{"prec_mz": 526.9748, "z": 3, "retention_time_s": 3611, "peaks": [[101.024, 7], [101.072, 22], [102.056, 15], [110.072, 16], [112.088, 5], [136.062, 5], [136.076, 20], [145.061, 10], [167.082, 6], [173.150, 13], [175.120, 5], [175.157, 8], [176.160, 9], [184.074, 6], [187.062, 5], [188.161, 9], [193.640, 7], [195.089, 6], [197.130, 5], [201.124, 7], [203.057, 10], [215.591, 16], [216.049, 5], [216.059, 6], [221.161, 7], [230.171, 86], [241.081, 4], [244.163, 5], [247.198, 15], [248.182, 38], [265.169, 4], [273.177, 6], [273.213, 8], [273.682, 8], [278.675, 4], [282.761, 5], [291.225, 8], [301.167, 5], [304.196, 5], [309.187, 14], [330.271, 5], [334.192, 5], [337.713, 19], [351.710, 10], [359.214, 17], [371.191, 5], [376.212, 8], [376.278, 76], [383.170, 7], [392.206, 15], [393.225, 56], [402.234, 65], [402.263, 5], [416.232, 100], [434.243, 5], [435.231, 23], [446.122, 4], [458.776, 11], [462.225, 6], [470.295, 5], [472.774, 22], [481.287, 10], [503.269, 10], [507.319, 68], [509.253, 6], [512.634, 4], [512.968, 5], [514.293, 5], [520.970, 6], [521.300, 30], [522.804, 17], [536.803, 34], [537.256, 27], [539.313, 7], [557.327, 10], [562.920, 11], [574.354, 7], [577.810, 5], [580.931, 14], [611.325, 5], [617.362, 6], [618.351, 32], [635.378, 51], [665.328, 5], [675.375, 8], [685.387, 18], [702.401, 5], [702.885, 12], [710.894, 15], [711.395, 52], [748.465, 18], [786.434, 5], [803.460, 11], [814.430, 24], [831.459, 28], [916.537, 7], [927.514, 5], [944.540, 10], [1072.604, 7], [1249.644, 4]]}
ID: (tmt)-RTSQEIQMK(tmt), about even, 50% / (tmt)-RTSQELQMK(tmt), about even, 50%
Precursor neutral mass: 1577.903 Da
Peak labels for the leading candidate:
416.232,b5²⁺
230.171,whole tag
376.278,y1
507.319,y2
635.378,y3
536.803,b7²⁺
618.351,y3-NH3
521.300,precursor-NH3³⁺
831.459,b5
814.430,b5-NH3
472.774,b6²⁺
101.072,imm Q
748.465,y4
685.387,b4-NH3
102.056,imm E
803.460,a5
557.327,b3-NH3
351.710,b4²⁺
944.540,b6
193.640,b1²⁺
574.354,b3
1072.604,b7
520.970,precursor-H2O³⁺
371.191,int(QEI)
112.088,imm R-NH3
470.295,b2-NH3
927.514,b6-NH3
244.163,b2²⁺
278.675,b3-H2O²⁺

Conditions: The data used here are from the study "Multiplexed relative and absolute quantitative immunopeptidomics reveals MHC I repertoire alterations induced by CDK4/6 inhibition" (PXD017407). Derived from Homo sapiens. The study develops a quantitative immunopeptidomics platform that uses heavy isotope-coded peptide MHC standards and TMT multiplexing to measure MHC class I peptide repertoire changes. Melanoma cell lines were treated with the CDK4/6 inhibitor palbociclib (1 or 10 µM, 72 h) or DMSO, with three biological replicates per condition pooled into TMT 6-plex runs; interferon-gamma stimulation was also profiled. Sample details: strain: SK-MEL-28; material: cultured cells; extract: MHC class I immunoprecipitated peptides. The proteins underwent trypsin digestion. The spectra come from Q Exactive HF, and fragmentation was by HCD.